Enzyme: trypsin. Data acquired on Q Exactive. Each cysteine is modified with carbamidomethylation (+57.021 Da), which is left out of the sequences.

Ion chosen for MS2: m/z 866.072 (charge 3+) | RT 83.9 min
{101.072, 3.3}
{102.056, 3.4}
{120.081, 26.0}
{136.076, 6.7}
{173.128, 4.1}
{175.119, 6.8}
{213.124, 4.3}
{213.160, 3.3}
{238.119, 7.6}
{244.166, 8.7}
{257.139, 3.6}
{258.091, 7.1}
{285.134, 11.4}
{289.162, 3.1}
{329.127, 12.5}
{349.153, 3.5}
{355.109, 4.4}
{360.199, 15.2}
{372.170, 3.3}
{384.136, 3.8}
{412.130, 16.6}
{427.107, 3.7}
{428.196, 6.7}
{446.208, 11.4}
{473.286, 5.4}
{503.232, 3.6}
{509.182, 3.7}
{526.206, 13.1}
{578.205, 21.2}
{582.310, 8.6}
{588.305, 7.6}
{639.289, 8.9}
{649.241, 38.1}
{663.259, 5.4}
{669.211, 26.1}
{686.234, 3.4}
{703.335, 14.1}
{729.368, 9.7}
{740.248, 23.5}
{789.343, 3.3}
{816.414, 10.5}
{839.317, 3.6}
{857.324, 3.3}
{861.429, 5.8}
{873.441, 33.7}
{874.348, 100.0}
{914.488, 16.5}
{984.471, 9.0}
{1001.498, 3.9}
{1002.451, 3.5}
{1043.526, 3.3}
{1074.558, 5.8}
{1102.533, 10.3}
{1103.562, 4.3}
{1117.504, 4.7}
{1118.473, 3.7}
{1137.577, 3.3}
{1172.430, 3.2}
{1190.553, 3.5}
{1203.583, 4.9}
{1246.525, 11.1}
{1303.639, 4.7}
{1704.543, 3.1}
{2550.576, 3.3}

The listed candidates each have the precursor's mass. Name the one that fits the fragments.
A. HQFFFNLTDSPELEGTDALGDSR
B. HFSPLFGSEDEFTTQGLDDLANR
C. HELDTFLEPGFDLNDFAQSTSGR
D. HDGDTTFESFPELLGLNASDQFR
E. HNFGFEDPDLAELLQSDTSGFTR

The answer is HFSPLFGSEDEFTTQGLDDLANR, option B.

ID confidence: 99%
Fragment ions:
m/z 175.119: y1
m/z 289.162: y2
m/z 360.199: y3
m/z 473.286: y4
m/z 588.305: y5
m/z 703.335: y6
m/z 816.414: y7
m/z 1001.498: y9
m/z 1102.533: y10
m/z 1203.583: y11
m/z 285.134: b2
m/z 372.170: b3
m/z 582.310: b5
m/z 729.368: b6
m/z 873.441: b8
m/z 1002.451: b9
m/z 1117.504: b10
m/z 1246.525: b11
m/z 984.471: b9-H2O
m/z 789.343: b14-H2O++
m/z 257.139: a2
m/z 101.072: imm Q
m/z 102.056: imm E
m/z 120.081: imm F